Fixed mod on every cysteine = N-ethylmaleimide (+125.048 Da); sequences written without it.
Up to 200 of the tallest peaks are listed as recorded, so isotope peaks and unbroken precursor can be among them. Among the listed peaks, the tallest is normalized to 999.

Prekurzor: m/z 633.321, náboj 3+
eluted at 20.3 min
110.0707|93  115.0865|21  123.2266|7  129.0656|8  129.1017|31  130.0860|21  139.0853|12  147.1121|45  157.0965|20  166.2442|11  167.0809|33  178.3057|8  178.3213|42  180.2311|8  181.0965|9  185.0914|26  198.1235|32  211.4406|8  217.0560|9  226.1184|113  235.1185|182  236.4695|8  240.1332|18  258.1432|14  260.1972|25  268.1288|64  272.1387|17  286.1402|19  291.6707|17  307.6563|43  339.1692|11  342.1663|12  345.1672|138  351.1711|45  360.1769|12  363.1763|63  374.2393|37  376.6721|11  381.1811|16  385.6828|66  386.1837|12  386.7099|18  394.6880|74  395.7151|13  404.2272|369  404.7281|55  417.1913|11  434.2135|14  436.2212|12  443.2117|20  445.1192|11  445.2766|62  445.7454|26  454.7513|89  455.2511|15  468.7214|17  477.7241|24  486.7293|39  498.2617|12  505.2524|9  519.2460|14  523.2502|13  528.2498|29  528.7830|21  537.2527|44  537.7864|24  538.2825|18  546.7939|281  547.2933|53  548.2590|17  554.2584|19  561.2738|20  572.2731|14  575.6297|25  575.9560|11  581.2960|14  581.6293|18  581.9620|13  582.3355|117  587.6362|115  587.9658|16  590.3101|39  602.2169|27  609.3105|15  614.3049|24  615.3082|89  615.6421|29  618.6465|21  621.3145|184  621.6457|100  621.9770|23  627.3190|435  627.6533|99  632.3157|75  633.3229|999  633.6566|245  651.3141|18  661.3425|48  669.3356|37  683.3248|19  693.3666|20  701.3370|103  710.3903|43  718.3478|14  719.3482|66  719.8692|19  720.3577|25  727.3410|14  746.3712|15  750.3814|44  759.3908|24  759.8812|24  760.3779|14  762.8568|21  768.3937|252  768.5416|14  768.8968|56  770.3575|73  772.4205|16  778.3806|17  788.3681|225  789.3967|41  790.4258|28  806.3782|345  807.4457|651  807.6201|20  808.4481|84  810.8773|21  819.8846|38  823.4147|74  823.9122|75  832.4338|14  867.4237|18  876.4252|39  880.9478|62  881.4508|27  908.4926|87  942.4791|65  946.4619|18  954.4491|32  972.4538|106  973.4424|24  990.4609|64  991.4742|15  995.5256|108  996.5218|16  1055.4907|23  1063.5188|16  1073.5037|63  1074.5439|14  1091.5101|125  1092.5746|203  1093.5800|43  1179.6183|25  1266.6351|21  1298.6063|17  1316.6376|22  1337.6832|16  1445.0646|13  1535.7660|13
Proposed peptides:
  HPQPTASSPSTPQHANLK [99%]
Formula: C81H128N26O27
Bond coverage: 17 of 17
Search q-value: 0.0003
Taxon: Rhodotorula toruloides
Residues whose order the peaks leave open: none
Peak labels: 633.3229 prec^3+; 807.4457 y7; 627.3190 prec-H2O^3+; 404.2272 y7^2+; 806.3782 b8; 546.7939 y10^2+; 768.3937 y15^2+; 633.6566 prec^3+ iso1; 788.3681 b8-H2O; 1092.5746 y10; 235.1185 b2; 345.1672 b3-H2O; 1091.5101 b11; 582.3355 y5; 587.6362 y17^3+; 226.1184 internal-PQ; 995.5256 y9; 972.4538 b10-H2O; 701.3370 b7-H2O; 627.6533 prec-H2O^3+ iso1; 110.0707 H immonium; 454.7513 y8^2+; 908.4926 y8; 808.4481 y7 iso1; 823.9122 y16-H2O^2+ iso1; 394.6880 b8-H2O^2+; 823.4147 y16-H2O^2+; 719.3482 b7; 268.1288 internal-PST-H2O; 990.4609 b10; 363.1763 b3; 1073.5037 b11-H2O; 445.2766 y4; 880.9478 y17^2+; 768.8968 y15^2+ iso1; 404.7281 y7^2+ iso1; 547.2933 y10^2+ iso1; 661.3425 internal-PQHANL; 351.1711 b7-H2O^2+; 147.1121 y1; 537.2527 b11-H2O^2+; 307.6563 b6-H2O^2+; 1093.5800 y10 iso1; 710.3903 y6; 590.3101 y11^2+; 876.4252 b17^2+; 486.7293 b10-H2O^2+; 819.8846 b16^2+; 669.3356 y13^2+; 374.2393 y3; 167.0809 internal-SP-H2O; 198.1235 internal-PQ-CO; 129.1017 y1-H2O; 790.4258 y7-NH3; 881.4508 y17^2+ iso1; 445.7454 y8-H2O^2+; 185.0914 internal-SP; 260.1972 y2; 1179.6183 y11; 720.3577 b7 iso1; 614.3049 b6-H2O; 973.4424 b10-NH3; 537.7864 y10-H2O^2+; 759.3908 y15-H2O^2+; 759.8812 y15-NH3^2+; 1266.6351 y12; 762.8568 b15^2+; 810.8773 b16-H2O^2+; 130.0860 y1-NH3; 561.2738 b5; 693.3666 y6-NH3; 157.0965 internal-SP-CO; 719.8692 y14^2+; 286.1402 internal-PST; 867.4237 b17-H2O^2+; 272.1387 b5-H2O^2+; 778.3806 a8; 1298.6063 b13-H2O; 291.6707 y5^2+; 548.2590 internal-PQHAN; 1063.5188 a11; 1337.6832 y13; 996.5218 y9 iso1; 587.9658 y17^3+ iso1; 455.2511 y8^2+ iso1; 581.2960 y11-H2O^2+; 760.3779 y15-NH3^2+ iso1; 434.2135 internal-PQHA; 727.3410 b14^2+; 395.7151 y7-NH3^2+; 1535.7660 y15; 498.2617 y9^2+; 360.1769 b7^2+

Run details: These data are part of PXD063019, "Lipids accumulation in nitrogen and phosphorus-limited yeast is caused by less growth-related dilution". Species listed for the study: Yarrowia lipolytica and Rhodotorula toruloides. Recorded for this sample: strain: IFO0880; material: cells; method: label-free data-dependent acquisition, Orbitrap Fusion Lumos. Peptides were produced with trypsin as the protease. The method of fragmentation was HCD.